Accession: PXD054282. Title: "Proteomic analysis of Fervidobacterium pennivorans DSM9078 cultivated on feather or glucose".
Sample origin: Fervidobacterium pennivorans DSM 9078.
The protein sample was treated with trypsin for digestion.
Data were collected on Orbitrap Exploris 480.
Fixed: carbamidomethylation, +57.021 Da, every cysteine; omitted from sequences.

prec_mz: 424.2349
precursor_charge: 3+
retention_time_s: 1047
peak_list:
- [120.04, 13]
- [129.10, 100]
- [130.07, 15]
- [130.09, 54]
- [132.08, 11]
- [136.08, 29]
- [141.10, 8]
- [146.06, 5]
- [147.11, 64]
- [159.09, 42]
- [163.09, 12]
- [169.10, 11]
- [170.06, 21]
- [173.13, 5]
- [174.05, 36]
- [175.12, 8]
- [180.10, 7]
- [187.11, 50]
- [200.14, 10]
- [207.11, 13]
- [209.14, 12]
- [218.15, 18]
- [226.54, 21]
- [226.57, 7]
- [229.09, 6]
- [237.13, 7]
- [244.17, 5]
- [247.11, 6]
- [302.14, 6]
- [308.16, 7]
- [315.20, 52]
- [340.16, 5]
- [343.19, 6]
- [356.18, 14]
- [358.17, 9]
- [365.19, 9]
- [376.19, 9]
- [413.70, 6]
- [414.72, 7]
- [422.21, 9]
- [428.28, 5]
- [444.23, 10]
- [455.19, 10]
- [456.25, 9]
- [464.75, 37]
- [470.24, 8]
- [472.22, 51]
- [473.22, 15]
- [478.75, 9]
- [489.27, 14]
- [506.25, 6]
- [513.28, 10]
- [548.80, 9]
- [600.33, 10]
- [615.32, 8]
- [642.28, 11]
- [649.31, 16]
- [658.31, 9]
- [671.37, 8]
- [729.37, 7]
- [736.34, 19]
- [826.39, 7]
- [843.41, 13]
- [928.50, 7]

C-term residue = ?
K, lysine.

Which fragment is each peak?
147.11 y1, 218.15 y2, 315.20 y3, 428.28 y4, 671.37 y6, 928.50 y8, 464.75 y8^2, 343.19 b2, 472.22 b3, 600.33 b4, 729.37 b5, 365.19 b5^2, 843.41 b6, 422.21 b6^2, 478.75 b7^2, 129.10 y1-18, 130.09 y1-17, 200.14 y2-18, 456.25 y8-17^2, 548.80 y9-18^2, 356.18 b5-18^2, 826.39 b6-17, 413.70 b6-17^2, 470.24 b7-17^2, 444.23 a3, 141.10 int PA-28, 169.10 int PA, 159.09 Imm-W

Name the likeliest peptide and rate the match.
{"RWEKENIPAK": 0.99}

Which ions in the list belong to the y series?
y1, y2, y3, y4, y6 and y8.